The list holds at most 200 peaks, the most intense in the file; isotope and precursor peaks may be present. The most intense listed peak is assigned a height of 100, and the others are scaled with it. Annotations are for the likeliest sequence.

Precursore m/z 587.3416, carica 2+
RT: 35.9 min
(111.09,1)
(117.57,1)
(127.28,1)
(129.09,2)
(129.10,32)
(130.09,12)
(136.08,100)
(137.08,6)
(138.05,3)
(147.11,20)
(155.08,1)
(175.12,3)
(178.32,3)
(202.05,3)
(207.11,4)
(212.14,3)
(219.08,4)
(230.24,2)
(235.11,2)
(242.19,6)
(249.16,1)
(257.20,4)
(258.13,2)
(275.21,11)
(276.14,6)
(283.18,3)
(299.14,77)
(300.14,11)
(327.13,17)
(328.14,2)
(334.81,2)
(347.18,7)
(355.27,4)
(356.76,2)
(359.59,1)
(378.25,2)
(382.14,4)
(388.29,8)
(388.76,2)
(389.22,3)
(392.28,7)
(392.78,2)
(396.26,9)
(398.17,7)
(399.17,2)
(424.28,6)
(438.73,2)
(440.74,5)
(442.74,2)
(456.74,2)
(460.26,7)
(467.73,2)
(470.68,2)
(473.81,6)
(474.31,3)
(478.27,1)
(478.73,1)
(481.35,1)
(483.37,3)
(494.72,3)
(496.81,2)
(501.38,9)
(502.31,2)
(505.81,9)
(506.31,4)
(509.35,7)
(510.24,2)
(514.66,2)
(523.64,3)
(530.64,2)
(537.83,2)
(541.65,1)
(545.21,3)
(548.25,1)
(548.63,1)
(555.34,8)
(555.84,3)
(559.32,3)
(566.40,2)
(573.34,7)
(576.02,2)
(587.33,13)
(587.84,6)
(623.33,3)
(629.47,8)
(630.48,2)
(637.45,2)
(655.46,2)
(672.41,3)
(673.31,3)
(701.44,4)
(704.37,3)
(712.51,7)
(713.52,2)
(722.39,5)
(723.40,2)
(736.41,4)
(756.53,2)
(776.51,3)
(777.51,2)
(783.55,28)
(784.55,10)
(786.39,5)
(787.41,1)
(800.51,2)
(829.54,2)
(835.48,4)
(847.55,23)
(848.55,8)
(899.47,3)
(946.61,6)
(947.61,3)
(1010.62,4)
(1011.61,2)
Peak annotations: y_1 +K (147.11); y_2 +K (275.21); y_3 +L (388.29); y_4 +I (501.38); y_5 +K (629.47); y_6 +M(ox) (776.51); y_6++ (388.76); y_7 +A (847.55); y_7++ (424.28); y_8 +Y (1010.62); y_8++ (505.81); b_2 +YY (327.13); b_3 +A (398.17); b_4 +M(ox) (545.21); b_5 +K (673.31); b_6 +I (786.39); b_7 +L (899.47); y_1-H2O (129.10); y_1-NH3 (130.09); y_2-H2O (257.20); y_4-H2O (483.37); y_6-CH4SO (712.51); y_6-CH4SO++ (356.76); y_7-CH4SO (783.55); y_7-CH4SO++ (392.28); y_8-CH4SO (946.61); y_8-CH4SO++ (473.81); b_6-CH4SO (722.39); b_7-CH4SO (835.48); a_2 (299.14); prec-CH4SO++ (555.34); int(YA-CO) (207.11); int(AM(ox)) (219.08); int(YA) (235.11); int(KI) (242.19); int(M(ox)K) (276.14); int(AM(ox)K) (347.18); int(KIL) (355.27); int(YAM(ox)) (382.14); int(M(ox)KI) (389.22); int(AM(ox)KI) (460.26); int(M(ox)KIL) (502.31); int(YAM(ox)K) (510.24); Y immonium (136.08); Y immonium iso1 (137.08); a_2 iso1 (300.14); b_2 iso1 (328.14); y_7-CH4SO++ iso1 (392.78); b_3 iso1 (399.17); y_8-CH4SO++ iso1 (474.31); y_8++ iso1 (506.31); prec-CH4SO++ iso1 (555.84); y_5 iso1 (630.48); y_6-CH4SO iso1 (713.52); b_6-CH4SO iso1 (723.40); y_6 iso1 (777.51); y_7-CH4SO iso1 (784.55); y_7 iso1 (848.55); y_8-CH4SO iso1 (947.61)
Ranking:
* YYAM(ox)KILKK 99%
PTMs: oxidation on M4
Error: +5.0 ppm
Backbone bonds with an ion: 8 of 8
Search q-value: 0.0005

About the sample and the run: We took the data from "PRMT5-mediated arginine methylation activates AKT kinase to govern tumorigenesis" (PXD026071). This sample is of Homo sapiens origin. Sample conditions: strain: HEK293T; material: cells; genotype: HA-AKT1 overexpression; time: 48 h post transfection; extract: HA immunoprecipitation, AKT1 gel band. Proteolysis: trypsin. Precursors were fragmented using HCD; instrument: Orbitrap Fusion Lumos.